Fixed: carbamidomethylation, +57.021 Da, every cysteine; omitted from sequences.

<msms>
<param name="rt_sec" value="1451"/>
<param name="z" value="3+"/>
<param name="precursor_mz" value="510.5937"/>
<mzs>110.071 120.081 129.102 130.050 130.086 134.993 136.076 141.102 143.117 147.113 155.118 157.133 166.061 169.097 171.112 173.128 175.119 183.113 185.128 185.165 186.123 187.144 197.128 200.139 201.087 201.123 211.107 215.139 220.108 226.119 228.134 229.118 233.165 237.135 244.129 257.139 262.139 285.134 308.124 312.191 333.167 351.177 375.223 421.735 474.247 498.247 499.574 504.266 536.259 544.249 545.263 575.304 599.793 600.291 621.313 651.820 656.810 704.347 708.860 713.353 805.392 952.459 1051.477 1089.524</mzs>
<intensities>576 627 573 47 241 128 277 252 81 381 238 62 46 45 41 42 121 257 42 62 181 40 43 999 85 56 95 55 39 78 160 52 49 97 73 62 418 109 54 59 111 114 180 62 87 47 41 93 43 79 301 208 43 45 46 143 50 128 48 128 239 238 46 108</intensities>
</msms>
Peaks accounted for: 147.11 y1 | 262.14 y2 | 375.22 y3 | 504.27 y4 | 575.30 y5 | 704.35 y6 | 805.39 y7 | 952.46 y8 | 1089.52 y9 | 545.26 y9++ | 651.82 y11++ | 228.13 b2 | 129.10 y1-H2O | 130.09 y1-NH3 | 244.13 y2-H2O | 536.26 y9-H2O++ | 211.11 b2-NH3 | 200.14 a2 | 201.09 EA internal | 201.12 ID-CO internal | 229.12 ID internal | 237.14 VH internal | 257.14 HF-CO internal | 285.13 HF internal | 351.18 NVH internal | 498.25 NVHF internal | 110.07 immonium H | 120.08 immonium F
Sequence: NINVHFTEAEIDK [0.99]
Molecular formula: C67H104N18O23
Calculated mass: 1528.7522 Da
Bond coverage: 10 of 12
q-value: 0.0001
Protein: Hypoxanthine phosphoribosyltransferase (hpt, C7G8G3)
Precursor neutral mass: 1528.759 Da
Order not fixed by the main ion series: N1-I2, N3-V4

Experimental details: The biological source of the sample is Roseburia intestinalis L1-82. Sample details: strain: L1-82; genome: PRJNA30005; medium: YCFA with 0.5% glucose; time: mid-exponential phase. enzyme=trypsin. Precursors were fragmented using HCD; instrument: Q Exactive.